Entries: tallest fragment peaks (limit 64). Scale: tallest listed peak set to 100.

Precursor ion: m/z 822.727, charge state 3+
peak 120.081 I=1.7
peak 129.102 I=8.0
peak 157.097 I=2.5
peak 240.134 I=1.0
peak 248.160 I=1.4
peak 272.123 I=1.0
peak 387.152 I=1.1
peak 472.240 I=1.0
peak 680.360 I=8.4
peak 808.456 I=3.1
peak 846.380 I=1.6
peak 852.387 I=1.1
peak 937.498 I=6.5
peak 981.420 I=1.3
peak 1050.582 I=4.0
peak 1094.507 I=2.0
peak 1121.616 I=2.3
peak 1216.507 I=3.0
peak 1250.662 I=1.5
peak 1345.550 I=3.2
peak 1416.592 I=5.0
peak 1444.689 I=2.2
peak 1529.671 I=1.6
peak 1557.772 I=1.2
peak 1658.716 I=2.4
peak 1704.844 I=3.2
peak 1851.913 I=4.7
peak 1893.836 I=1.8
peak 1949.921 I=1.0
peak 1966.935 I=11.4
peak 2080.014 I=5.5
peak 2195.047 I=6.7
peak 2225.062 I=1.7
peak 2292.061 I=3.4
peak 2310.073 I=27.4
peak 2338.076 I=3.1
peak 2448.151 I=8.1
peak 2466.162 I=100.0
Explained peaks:
248.160 y2 +TK
680.360 y6
808.456 y7 +K
937.498 y8 +E
1050.582 y9 +I
1121.616 y10 +A
1250.662 y11 +E
1444.689 y13 +GD[Cation:Na]
1557.772 y14 +I
1704.844 y15 +F
1851.913 y16 +F
1966.935 y17 +D
2080.014 y18 +L
2195.047 y19 +D
2310.073 y20 +D
157.097 b2 +GV
272.123 b3 +D
387.152 b4 +D
1216.507 b11
1345.550 b12 +E
1416.592 b13 +A
1529.671 b14 +I
1658.716 b15 +E
1949.921 y17-NH3
2292.061 y20-H2O
129.102 a2
2466.162 prec
120.081 imm. F
What it could be:
- GVDDLDFFIGDEAIEKPTYATK plus a sodium ion in place of a proton (+21.982 Da), site not determined (90%)

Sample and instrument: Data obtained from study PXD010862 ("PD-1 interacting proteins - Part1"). Material from Mus musculus was analysed. Sample conditions: material: CD4+ effector T cells; extract: Strep-Tactin affinity purification of PD-1 complexes. The digest was prepared with trypsin. Measured on Orbitrap Fusion Lumos. Peaks come from MaxQuant's processed lists, in which most multiply charged fragments are given as 1+.